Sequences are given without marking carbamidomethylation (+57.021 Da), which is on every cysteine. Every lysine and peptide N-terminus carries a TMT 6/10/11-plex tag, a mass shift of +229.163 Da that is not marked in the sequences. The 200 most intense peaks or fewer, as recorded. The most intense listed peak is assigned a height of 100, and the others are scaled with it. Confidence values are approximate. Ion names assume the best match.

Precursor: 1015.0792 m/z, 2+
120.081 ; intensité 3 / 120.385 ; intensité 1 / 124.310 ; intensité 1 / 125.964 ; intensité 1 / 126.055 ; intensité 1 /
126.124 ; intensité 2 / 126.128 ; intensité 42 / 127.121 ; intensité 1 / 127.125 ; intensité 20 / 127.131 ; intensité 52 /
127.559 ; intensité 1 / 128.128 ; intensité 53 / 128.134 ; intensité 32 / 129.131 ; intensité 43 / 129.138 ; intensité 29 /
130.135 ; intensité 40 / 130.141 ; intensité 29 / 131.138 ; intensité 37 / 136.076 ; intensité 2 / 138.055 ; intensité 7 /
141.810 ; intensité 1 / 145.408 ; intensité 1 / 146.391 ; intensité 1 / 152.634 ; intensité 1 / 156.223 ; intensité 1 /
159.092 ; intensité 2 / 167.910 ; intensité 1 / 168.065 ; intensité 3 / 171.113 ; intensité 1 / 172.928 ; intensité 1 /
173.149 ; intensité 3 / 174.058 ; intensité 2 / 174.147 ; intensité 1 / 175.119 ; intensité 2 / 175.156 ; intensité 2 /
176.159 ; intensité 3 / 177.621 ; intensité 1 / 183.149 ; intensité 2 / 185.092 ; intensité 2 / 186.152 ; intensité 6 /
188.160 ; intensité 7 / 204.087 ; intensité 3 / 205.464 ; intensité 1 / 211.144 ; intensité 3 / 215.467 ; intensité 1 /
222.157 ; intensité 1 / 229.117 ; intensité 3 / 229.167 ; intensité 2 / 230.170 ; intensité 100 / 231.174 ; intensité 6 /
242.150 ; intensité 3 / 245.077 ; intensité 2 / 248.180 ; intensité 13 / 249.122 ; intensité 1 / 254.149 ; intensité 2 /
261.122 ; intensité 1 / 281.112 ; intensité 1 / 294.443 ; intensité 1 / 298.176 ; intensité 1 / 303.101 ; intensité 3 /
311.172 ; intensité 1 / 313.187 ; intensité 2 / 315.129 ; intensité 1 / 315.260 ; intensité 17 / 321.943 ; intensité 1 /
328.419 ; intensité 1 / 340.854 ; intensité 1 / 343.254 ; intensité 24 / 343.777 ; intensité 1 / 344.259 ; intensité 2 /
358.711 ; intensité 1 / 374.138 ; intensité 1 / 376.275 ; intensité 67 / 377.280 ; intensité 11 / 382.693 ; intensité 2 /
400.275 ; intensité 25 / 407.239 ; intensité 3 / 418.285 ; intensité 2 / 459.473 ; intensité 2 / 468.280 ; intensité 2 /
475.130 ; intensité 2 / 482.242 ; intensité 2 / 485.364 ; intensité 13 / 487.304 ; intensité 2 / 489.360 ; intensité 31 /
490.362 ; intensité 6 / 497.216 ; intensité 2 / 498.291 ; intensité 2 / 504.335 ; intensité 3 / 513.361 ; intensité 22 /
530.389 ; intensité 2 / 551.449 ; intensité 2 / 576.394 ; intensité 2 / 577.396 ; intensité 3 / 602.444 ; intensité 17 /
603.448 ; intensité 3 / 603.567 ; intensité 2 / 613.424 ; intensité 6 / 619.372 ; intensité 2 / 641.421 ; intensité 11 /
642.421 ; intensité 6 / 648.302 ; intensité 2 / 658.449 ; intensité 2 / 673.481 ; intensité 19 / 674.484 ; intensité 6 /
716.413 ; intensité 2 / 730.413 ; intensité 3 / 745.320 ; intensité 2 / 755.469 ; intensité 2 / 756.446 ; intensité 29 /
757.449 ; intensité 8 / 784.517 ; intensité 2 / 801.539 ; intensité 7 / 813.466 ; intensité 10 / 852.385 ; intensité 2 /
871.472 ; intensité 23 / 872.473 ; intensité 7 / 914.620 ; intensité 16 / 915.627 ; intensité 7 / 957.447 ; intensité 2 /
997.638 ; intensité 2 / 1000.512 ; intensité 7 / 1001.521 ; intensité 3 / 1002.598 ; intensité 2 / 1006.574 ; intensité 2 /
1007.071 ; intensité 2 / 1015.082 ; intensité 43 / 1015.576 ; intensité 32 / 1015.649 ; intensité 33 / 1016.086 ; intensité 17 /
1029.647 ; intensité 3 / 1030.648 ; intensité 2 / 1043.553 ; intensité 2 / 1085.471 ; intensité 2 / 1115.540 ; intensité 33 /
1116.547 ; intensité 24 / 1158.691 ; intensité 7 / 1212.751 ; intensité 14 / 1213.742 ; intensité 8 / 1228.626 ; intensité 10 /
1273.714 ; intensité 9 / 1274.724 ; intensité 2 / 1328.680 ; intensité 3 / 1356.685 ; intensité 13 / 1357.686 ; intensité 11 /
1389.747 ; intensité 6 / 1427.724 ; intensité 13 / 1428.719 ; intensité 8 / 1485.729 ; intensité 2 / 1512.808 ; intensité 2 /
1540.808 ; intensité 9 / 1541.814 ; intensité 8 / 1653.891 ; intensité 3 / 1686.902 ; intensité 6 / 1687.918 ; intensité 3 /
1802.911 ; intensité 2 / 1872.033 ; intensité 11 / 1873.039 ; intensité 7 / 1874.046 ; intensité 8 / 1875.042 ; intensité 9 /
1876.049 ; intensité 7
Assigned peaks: 376.275 -> y1 +K, 489.360 -> y2 +L, 602.444 -> y3 +L, 673.481 -> y4 +A, 801.539 -> y5 +Q, 914.620 -> y6 +L, 1029.647 -> y7 +D, 1158.691 -> y8 +E, 1273.714 -> y9 +D, 1686.902 -> y13, 343.254 -> b1 +L, 400.275 -> b2 +G, 513.361 -> b3 +L, 641.421 -> b4 +Q, 756.446 -> b5 +D, 871.472 -> b6 +D, 1000.512 -> b7 +E, 1115.540 -> b8 +D, 1228.626 -> b9 +L, 1356.685 -> b10 +Q, 1427.724 -> b11 +A, 1540.808 -> b12 +L, 1653.891 -> b13 +L, 784.517 -> y5-NH3, 315.260 -> a1, 485.364 -> a3, 613.424 -> a4, 1512.808 -> a12, 1006.574 -> prec-NH3^2+, 1015.082 -> prec^2+, 171.113 -> internal GL, 229.117 -> internal DL, 242.150 -> internal LQ, 245.077 -> internal DE, 313.187 -> internal LQA, 475.130 -> internal DDED, 230.170 -> intact tag, 126.124 -> reporter, 126.128 -> reporter, 127.121 -> reporter, 127.125 -> reporter, 127.131 -> reporter, 128.128 -> reporter, 128.134 -> reporter, 129.131 -> reporter, 129.138 -> reporter, 130.135 -> reporter, 130.141 -> reporter, 131.138 -> reporter, 231.174 -> intact tag M+1, 344.259 -> b1 M+1, 377.280 -> y1 M+1, 490.362 -> y2 M+1, 603.448 -> y3 M+1, 642.421 -> b4 M+1, 674.484 -> y4 M+1, 757.449 -> b5 M+1, 872.473 -> b6 M+1, 915.627 -> y6 M+1, 1001.521 -> b7 M+1, 1007.071 -> prec-NH3^2+ M+1, 1015.576 -> prec^2+ M+1, 1016.086 -> prec^2+ M+2, 1030.648 -> y7 M+1, 1116.547 -> b8 M+1, 1274.724 -> y9 M+1, 1357.686 -> b10 M+1, 1428.719 -> b11 M+1, 1541.814 -> b12 M+1, 1687.918 -> y13 M+1
Top candidate: LGLQDDEDLQALLK 99%
PTMs: only the fixed ones | Precursor error: -3.5 ppm | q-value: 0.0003 | From protein: Isoform 2 of 1-phosphatidylinositol 4,5-bisphosphate phosphodiesterase delta-1 (PLCD1, P51178-2) | Neutral mass: 2028.144 Da

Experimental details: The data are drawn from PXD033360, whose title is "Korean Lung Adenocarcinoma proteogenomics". The sample is from Homo sapiens. The sample: material: lung tissue; clinical group: never-smoker lung adenocarcinoma without EGFR or ALK alteration; extract: tryptic peptides, high-pH reversed-phase fraction, global proteome; fraction: 15. The digest was prepared with trypsin. The instrument was Q Exactive, and the fragmentation method was HCD.